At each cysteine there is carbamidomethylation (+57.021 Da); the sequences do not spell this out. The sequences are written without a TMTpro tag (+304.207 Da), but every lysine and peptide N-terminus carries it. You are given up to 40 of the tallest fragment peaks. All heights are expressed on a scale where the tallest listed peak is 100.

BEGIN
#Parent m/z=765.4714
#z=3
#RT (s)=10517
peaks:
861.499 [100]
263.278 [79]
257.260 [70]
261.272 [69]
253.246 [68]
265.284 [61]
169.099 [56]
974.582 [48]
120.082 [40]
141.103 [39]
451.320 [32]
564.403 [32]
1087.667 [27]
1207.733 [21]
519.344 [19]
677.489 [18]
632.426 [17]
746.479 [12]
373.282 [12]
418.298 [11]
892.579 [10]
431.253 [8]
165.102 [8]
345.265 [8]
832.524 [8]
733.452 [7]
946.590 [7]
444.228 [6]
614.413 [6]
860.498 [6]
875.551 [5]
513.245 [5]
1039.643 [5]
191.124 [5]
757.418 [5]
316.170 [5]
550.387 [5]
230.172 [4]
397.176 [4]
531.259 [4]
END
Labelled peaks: 451.320 -> y1 +K; 564.403 -> y2 +L; 677.489 -> y3 +L; 892.579 -> y5 +QS; 1039.643 -> y6 +F; 1207.733 -> y8 +PA; 418.298 -> b1 +I; 519.344 -> b2 +T; 632.426 -> b3 +L; 746.479 -> b4 +N; 861.499 -> b5 +D; 974.582 -> b6 +L; 1087.667 -> b7 +I; 875.551 -> y5-NH3; 614.413 -> b3-H2O; 946.590 -> a6; 531.259 -> int PAFQS; 120.082 -> imm(F)
First choice: ITLNDLIPAFQSLLK
Conf.: near certain, 99%
Not ruled out: none
Modifications: only the fixed ones
Formula: C95[13C]14H182N20[15N]4O28
Precursor error: +0.7 ppm
Explained intensity: 44%
Bonds covered: 12 of 14
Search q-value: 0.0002
Organism: Cricetulus griseus
Residues the ladder does not order: P8-A9, Q11-S12

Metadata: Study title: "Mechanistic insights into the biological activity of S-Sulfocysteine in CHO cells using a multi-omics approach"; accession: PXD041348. The sample was taken from Cricetulus griseus. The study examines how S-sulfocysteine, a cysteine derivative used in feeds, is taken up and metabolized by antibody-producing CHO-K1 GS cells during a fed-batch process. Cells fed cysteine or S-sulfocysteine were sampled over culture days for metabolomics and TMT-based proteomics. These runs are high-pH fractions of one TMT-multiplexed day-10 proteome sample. The sample: run type: fraction series; strain: CHO-K1 GS; material: cells; extract: tryptic peptides, high pH reversed-phase fraction; fraction: fraction 4. Protease for the digest: trypsin. Measurements were performed with timsTOF Pro as the instrument.